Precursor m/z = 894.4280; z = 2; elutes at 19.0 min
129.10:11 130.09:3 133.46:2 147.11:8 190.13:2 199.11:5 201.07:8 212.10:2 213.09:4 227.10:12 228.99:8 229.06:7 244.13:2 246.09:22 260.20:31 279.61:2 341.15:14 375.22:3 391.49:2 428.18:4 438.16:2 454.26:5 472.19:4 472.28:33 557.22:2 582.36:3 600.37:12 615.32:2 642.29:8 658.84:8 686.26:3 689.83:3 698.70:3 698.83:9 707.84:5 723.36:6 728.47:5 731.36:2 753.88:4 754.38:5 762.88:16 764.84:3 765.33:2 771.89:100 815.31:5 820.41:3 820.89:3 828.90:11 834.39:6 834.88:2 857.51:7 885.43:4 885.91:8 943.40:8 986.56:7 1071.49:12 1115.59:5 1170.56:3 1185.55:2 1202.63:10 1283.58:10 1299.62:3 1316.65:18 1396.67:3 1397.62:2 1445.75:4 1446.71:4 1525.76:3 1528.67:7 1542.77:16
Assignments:
y1 +K	147.11
y2 +I	260.20
y3 +D	375.22
y4 +P	472.28
y5 +K	600.37
y6 +K	728.47
y7 +E	857.51
y8 +E	986.56
y9 +E	1115.59
y10 +S	1202.63
y11 +N	1316.65
y11^2	658.84
y12^2 +E	723.36
y13 +P	1542.77
y13^2	771.89
y14^2 +N	828.90
b2 +MN	246.09
b4 +PE	472.19
b13	1528.67
b13^2	764.84
y1-H2O	129.10
y1-NH3	130.09
y4-H2O	454.26
y5-H2O	582.36
y11-NH3	1299.62
y13-NH3	1525.76
y13-H2O^2	762.88
y14-NH3^2	820.41
b2-NH3	229.06
p-H2O^2	885.43
p-NH3^2	885.91
internal-PE-CO	199.11
internal-NP	212.10
internal-PD	213.09
internal-PE	227.10
internal-NPE	341.15
internal-PENS	428.18
internal-PENSE	557.22
internal-PENSEE	686.26
Matches:
1. MNPENSEEEKKPDIK (confidence 99%)
PTMs: none; Formula: C74H122N20O29S; Theoretical neutral mass: 1786.8407 Da; Mass error: +0.4 ppm; Share of listed intensity explained: 76%; Bonds covered: 14 of 14; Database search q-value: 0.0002

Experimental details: Sample details: organism: Metallosphaera javensis; material: whole cells; treatment: none (host monoculture). Protease for the digest: trypsin. Instrument: Orbitrap Exploris 480, HCD.